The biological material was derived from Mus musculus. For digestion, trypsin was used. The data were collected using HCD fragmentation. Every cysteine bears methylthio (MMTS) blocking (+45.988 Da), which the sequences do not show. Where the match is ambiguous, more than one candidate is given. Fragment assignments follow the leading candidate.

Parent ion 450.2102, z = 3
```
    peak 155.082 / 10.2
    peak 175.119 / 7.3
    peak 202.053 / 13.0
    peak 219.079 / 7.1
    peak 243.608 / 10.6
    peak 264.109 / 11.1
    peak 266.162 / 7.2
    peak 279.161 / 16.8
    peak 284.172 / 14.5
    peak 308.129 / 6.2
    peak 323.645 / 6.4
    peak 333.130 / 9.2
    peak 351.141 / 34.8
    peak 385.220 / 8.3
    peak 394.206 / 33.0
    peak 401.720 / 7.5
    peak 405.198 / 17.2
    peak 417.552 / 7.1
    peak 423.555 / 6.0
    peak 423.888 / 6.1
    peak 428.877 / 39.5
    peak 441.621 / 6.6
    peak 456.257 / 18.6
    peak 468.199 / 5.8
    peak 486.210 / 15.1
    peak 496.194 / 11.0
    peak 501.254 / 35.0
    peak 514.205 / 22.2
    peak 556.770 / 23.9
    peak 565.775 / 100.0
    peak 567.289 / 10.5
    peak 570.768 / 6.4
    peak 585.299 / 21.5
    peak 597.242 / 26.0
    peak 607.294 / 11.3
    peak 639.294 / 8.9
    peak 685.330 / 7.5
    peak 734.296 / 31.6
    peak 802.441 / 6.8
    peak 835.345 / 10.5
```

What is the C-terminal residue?
The residue is arginine (R).

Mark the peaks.
| m/z | ion |
|---|---|
| 175.119 | y1 +R |
| 279.161 | y4^2 +ERP |
| 394.206 | y6^2 +TE |
| 501.254 | y8^2 +VD |
| 565.775 | y9^2 +E |
| 639.294 | y10^2 +M(+15.99) |
| 219.079 | b2 +AM(+15.99) |
| 556.770 | y9-H2O^2 |
| 607.294 | y10-CH4SO^2 |
| 155.082 | b2-CH4SO |
| 428.877 | prec-CH4SO^3 |

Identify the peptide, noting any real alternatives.
1. AM(+15.99)EVDTEERPR (near certain)